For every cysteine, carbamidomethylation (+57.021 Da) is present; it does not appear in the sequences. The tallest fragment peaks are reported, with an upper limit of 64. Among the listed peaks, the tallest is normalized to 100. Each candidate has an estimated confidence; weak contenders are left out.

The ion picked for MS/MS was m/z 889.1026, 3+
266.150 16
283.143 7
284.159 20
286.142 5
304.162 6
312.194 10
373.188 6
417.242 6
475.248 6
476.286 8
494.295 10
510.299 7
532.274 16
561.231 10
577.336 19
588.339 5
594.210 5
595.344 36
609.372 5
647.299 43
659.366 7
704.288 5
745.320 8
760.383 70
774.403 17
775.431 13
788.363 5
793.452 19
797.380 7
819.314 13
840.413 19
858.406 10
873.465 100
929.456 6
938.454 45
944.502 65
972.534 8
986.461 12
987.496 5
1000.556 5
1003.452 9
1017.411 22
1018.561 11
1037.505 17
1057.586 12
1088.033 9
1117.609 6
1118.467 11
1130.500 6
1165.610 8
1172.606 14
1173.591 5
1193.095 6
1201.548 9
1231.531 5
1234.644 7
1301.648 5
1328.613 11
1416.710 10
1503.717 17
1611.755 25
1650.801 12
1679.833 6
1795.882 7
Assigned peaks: 283.143 internal-QPG, 286.142 b3, 373.188 internal-QML, 475.248 y4, 561.231 internal-PGQYD, 588.339 y5, 659.366 y6, 745.320 b7, 774.403 y7, 840.413 y15++, 858.406 b8, 873.465 y8, 972.534 y9, 986.461 b9, 1234.644 y11, 1679.833 y15
Suggested sequence: ADVAEQMLQPGQYDFVVDAIDNVK
Match probability: 0.90
Chemical formula: C117H181N29O40S
Calculated monoisotopic mass: 2664.2741 Da
Mass error: +4.4 ppm
Explained intensity: 25%
Backbone bonds with an ion: 11 of 23
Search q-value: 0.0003
Protein's organism: Myxococcus xanthus
Observed mass: 2664.286 Da
Residues the ladder does not order: A1-V3, A4-M7, P10-Y13, D14-F15, D21-K24

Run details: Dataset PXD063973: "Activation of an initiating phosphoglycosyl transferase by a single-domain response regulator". Derived from Myxococcus xanthus DK 1622. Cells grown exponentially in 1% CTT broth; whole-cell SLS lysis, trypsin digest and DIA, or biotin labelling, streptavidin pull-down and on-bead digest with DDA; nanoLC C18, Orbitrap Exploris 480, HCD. Sample details: strain: DK1622 background; material: cells. The peptides result from digestion with trypsin. Fragmentation: HCD; instrument: Orbitrap Exploris 480.